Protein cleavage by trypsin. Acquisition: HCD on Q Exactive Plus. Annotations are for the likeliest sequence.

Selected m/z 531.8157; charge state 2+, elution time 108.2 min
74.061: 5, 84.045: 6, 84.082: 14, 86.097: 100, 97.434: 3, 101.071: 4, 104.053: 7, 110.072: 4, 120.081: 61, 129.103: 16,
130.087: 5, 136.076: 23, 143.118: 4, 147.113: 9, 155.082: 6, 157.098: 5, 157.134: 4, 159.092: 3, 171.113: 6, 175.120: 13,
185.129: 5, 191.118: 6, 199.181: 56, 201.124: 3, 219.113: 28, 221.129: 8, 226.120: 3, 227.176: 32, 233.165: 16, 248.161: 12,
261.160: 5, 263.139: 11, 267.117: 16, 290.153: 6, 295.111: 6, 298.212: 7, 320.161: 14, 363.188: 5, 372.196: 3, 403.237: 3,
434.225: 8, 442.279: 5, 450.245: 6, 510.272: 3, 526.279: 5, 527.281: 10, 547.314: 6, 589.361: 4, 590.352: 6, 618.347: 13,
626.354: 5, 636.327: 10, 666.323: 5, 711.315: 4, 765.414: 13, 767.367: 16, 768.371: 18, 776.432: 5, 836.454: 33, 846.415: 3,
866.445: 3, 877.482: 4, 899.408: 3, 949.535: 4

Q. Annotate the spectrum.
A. T immonium 74.06, K-NH3 immonium 84.08, L/I immonium 86.10, F immonium 120.08, y1-H2O 129.10, y1-NH3 130.09, y1 147.11, LA-CO internal 157.13, LA internal 185.13, AF-CO internal 191.12, a2 199.18, AF internal 219.11, b2 227.18, y2 248.16, AFA internal 290.15, b3 298.21, y3 363.19, LAFA internal 403.24, y4 434.23, y5 547.31, y6 618.35, y7 765.41, y8 836.45, y9 949.54

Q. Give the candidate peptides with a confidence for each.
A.
1) LLAFALADTK: high

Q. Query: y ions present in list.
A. y1, y2, y3, y4, y5, y6, y7, y8 and y9.

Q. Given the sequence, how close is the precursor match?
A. The calculated m/z equals 531.8133; accordingly, the error equals +4.5 ppm.